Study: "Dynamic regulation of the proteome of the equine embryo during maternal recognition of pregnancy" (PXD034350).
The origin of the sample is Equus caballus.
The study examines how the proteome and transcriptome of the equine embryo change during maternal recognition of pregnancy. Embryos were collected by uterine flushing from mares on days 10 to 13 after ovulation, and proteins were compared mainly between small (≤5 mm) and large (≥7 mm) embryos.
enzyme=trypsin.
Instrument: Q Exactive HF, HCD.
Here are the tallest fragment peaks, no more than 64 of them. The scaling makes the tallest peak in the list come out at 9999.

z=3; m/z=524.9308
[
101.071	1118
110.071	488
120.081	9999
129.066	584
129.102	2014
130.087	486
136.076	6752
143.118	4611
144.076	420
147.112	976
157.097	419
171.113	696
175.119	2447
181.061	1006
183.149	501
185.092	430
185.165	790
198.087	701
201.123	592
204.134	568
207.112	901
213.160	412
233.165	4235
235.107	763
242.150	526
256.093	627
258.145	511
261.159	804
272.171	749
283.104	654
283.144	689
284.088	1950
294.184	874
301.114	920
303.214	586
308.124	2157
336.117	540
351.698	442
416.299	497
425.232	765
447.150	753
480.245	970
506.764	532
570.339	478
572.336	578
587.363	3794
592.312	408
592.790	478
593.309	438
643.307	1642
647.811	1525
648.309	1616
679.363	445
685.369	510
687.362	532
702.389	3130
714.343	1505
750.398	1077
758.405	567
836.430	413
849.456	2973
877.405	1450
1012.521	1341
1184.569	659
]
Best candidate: FLQD(cam)YFDGNLKR [fairly confident, 90%]
PTMs: carbamidomethylation on D4
Chemical formula: C72H105N19O21
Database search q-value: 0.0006
Neutral mass: 1571.771 Da
Residues whose order the peaks leave open: F1-L2, G8-N9
Labelled peaks: {"101.071": "Q immonium", "120.081": "F immonium", "136.076": "Y immonium", "175.119": "y1", "233.165": "a2", "242.150": "int LQ", "261.159": "b2", "294.184": "y5²⁺", "301.114": "int QD(cam)", "303.214": "y2", "308.124": "int D(cam)Y-CO", "336.117": "int D(cam)Y", "351.698": "y6²⁺", "416.299": "y3", "425.232": "y7²⁺", "506.764": "y8²⁺", "570.339": "y5-NH3", "587.363": "y5", "592.790": "y9²⁺", "647.811": "y10-H2O²⁺", "648.309": "y10-NH3²⁺", "702.389": "y6", "849.456": "y7", "1012.521": "y8", "1184.569": "y9"}